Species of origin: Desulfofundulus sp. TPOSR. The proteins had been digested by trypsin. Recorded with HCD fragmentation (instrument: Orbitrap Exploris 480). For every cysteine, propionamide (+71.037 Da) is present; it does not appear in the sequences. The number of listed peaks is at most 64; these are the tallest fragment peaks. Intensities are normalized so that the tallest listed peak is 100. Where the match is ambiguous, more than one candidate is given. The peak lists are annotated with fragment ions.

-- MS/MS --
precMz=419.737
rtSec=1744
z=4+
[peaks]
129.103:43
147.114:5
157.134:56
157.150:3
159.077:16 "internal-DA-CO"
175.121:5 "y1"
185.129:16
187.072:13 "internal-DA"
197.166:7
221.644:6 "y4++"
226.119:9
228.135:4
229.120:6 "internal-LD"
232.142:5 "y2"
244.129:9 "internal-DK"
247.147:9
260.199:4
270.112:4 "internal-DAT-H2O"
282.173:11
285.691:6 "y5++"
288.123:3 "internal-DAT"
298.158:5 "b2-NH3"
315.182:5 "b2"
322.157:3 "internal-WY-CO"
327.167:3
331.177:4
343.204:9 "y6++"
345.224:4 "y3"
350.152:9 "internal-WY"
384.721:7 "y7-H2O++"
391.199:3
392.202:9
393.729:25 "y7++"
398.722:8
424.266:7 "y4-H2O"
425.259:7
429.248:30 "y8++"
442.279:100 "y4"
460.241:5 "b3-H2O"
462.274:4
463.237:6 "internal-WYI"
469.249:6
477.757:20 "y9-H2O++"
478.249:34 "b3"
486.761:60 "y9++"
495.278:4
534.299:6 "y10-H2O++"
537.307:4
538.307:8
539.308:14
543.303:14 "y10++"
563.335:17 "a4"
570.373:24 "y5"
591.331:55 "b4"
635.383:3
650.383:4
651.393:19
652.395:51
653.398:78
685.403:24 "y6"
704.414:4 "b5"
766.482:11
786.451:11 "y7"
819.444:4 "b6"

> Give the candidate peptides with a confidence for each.
KWYILDATDKPLGR
Match confidence: 0.99

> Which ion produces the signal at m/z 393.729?
The ion y7++ gives the peak at m/z 393.729; it corresponds to the last 7 residues (TDKPLGR), charge 2+.